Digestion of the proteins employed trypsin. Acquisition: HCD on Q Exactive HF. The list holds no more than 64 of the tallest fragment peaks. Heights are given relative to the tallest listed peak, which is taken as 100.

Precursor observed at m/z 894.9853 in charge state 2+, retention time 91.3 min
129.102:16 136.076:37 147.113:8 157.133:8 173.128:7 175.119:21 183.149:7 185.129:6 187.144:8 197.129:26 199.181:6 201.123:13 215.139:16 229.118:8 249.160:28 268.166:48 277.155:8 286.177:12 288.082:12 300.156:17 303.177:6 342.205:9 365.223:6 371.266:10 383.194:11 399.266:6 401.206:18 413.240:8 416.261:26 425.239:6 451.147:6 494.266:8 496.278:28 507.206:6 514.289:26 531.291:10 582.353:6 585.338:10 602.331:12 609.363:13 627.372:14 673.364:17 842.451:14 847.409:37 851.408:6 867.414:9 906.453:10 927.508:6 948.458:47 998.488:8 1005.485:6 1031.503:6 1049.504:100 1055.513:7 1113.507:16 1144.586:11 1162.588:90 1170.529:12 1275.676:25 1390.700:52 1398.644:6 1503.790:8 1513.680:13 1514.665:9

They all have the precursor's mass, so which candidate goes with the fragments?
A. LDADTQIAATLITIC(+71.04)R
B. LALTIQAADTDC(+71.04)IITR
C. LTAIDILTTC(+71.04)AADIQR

LTAIDILTTC(+71.04)AADIQR, listed as C. Compare the matched b and y ions: 3 for A, 4 for B and 17 for C.

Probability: 0.99
Labelled peaks: 157.133 -> int(AI-CO); 175.119 -> y1; 185.129 -> int(AI); 187.144 -> a2; 197.129 -> b2-H2O; 201.123 -> int(ID-CO); 215.139 -> b2; 229.118 -> int(ID); 268.166 -> b3-H2O; 286.177 -> b3; 300.156 -> int(AID); 303.177 -> y2; 342.205 -> int(IDI); 401.206 -> int(TAID); 413.240 -> int(AIDI); 416.261 -> y3; 496.278 -> b5-H2O; 514.289 -> b5; 531.291 -> y4; 602.331 -> y5; 609.363 -> b6-H2O; 627.372 -> b6; 673.364 -> y6; 847.409 -> y7; 948.458 -> y8; 1031.503 -> y9-H2O; 1049.504 -> y9; 1144.586 -> y10-H2O; 1162.588 -> y10; 1275.676 -> y11; 1390.700 -> y12; 1503.790 -> y13